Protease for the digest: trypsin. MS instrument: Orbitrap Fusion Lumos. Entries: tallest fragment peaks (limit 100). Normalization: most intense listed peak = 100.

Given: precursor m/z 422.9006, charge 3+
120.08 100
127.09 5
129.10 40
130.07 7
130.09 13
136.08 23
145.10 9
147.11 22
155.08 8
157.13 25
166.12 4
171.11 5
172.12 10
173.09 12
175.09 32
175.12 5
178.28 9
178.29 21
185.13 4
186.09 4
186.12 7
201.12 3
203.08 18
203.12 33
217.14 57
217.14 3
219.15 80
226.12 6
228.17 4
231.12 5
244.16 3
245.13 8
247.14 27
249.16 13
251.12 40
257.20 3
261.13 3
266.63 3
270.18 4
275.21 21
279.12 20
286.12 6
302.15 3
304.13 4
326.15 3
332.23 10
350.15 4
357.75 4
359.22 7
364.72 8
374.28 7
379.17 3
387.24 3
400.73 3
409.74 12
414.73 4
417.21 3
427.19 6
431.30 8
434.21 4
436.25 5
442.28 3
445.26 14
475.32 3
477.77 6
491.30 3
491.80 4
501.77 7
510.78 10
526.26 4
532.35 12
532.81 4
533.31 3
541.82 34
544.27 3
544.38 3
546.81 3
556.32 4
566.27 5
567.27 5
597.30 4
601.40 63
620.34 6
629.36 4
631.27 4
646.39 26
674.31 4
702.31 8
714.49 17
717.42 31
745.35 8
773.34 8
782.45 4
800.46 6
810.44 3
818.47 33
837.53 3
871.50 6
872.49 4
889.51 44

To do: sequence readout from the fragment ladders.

Given a precursor m/z of 422.9006 and a charge of 3+, the neutral mass equals 1265.680 Da.

y series, C-terminal residue first, counted from water plus a proton (19.018):
y1 147.11: +128.09 = K
y2 275.21: +128.10 = K
y3 374.28: +99.07 = V
y4 475.32: +101.04 = T
y5 532.35: +57.03 = G
y6 646.39: +114.04 = N
y7 717.42: +71.03 = A
y8 818.47: +101.05 = T
y9 889.51: +71.04 = A
The last y ion falls 377.18 short of MH+, which corresponds to a gap, left open

Partial sequence: [377.18 Da]ATANGTVKK.

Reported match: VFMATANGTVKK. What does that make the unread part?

- VFM: calculated 377.177, observed 377.18
The whole peptide comes to 1265.680 Da, against 1265.680 measured.

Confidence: 0.99
Matched peaks: immonium F at 120.08, a2 at 219.15, y9 at 889.51, y1-H2O at 129.10, y8 at 818.47, y7 at 717.42, b2 at 247.14, y6 at 646.39, y1 at 147.11, y2 at 275.21, y9 2+ at 445.26, y1-NH3 at 130.09, y8 2+ at 409.74, y5 at 532.35, y10 2+ at 510.78, y3 at 374.28, y10-H2O 2+ at 501.77, y7 2+ at 359.22, internal-MAT-H2O at 286.12, y8-H2O at 800.46, y9-H2O at 871.50, y9-H2O 2+ at 436.25, internal-MAT at 304.13, y9-NH3 at 872.49, y6-NH3 at 629.36, internal-FMA at 350.15, y4 at 475.32, y2-H2O at 257.20, y8-H2O 2+ at 400.73